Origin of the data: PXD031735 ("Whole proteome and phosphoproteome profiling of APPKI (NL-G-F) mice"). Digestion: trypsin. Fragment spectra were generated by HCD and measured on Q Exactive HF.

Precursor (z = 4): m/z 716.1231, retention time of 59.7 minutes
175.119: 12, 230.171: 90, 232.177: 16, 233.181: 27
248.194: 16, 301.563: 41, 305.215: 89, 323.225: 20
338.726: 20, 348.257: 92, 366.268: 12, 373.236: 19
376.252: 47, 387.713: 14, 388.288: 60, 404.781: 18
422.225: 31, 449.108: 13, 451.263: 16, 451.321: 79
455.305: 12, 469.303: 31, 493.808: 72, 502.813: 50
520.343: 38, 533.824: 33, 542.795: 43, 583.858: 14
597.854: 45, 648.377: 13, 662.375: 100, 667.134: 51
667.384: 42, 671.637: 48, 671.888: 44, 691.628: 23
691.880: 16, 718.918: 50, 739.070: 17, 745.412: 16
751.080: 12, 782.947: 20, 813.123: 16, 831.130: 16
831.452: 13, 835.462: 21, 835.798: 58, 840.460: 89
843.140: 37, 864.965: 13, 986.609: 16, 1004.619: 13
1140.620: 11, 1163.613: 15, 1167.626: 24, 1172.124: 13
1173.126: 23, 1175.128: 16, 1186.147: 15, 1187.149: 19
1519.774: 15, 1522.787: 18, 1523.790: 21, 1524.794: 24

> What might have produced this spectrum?
#1 (+304.21)-AK(+304.21)EEQELQDIQS(+79.97)RS(+79.97)K(+304.21) (near certain)

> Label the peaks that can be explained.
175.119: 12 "unknown", 230.171: 90 "unknown", 232.177: 16 "unknown", 233.181: 27 "unknown"
248.194: 16 "unknown", 301.563: 41 "unknown", 305.215: 89 "whole tag", 323.225: 20 "unknown"
338.726: 20 "y3-H3PO4^2", 348.257: 92 "a1", 366.268: 12 "unknown", 373.236: 19 "unknown"
376.252: 47 "b1", 387.713: 14 "y3^2", 388.288: 60 "unknown", 404.781: 18 "b2^2"
422.225: 31 "y4-H3PO4^2", 449.108: 13 "unknown", 451.263: 16 "unknown", 451.321: 79 "y1"
455.305: 12 "unknown", 469.303: 31 "b3^2", 493.808: 72 "unknown", 502.813: 50 "unknown"
520.343: 38 "y2-H3PO4", 533.824: 33 "b4^2", 542.795: 43 "y6-H3PO4^2", 583.858: 14 "unknown"
597.854: 45 "b5^2", 648.377: 13 "unknown", 662.375: 100 "b6^2", 667.134: 51 "unknown"
667.384: 42 "unknown", 671.637: 48 "unknown", 671.888: 44 "unknown", 691.628: 23 "precursor-H3PO4^4"
691.880: 16 "precursor-H3PO4^4 M+1", 718.918: 50 "b7^2", 739.070: 17 "unknown", 745.412: 16 "unknown"
751.080: 12 "unknown", 782.947: 20 "b8^2", 813.123: 16 "unknown", 831.130: 16 "unknown"
831.452: 13 "b9-H2O^2", 835.462: 21 "unknown", 835.798: 58 "unknown", 840.460: 89 "b9^2"
843.140: 37 "unknown", 864.965: 13 "unknown", 986.609: 16 "unknown", 1004.619: 13 "unknown"
1140.620: 11 "unknown", 1163.613: 15 "unknown", 1167.626: 24 "unknown", 1172.124: 13 "unknown"
1173.126: 23 "unknown", 1175.128: 16 "unknown", 1186.147: 15 "unknown", 1187.149: 19 "unknown"
1519.774: 15 "unknown", 1522.787: 18 "unknown", 1523.790: 21 "unknown", 1524.794: 24 "unknown"

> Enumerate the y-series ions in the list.
y1 and y3.

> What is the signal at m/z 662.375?
Identity of m/z 662.375: b6^2 - the first 6 residues (AKEEQE), charge 2+.

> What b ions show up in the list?
b1, b2, b3, b4, b5, b6, b7, b8 and b9.